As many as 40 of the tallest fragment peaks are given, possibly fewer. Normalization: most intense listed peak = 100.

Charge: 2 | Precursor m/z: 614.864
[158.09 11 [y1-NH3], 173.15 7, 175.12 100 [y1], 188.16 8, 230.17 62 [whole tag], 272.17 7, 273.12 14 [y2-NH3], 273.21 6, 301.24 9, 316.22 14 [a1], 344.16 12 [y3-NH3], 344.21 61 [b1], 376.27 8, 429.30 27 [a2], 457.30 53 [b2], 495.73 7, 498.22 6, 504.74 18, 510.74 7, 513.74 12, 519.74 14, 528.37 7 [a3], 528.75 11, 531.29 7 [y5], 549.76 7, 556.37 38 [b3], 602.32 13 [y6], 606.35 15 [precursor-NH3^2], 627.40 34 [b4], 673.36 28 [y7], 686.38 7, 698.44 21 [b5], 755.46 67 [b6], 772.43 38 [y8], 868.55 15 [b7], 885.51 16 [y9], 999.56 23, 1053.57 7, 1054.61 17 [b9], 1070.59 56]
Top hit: [TMT6plex]-NIVAAGLADR
Posterior probability: 99%
Chemical formula: C50[13C]4H94N15[15N]O16
Stretches of unproven order: A8-D9

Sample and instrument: The digestion used trypsin. Spectrometer: Orbitrap Fusion Lumos.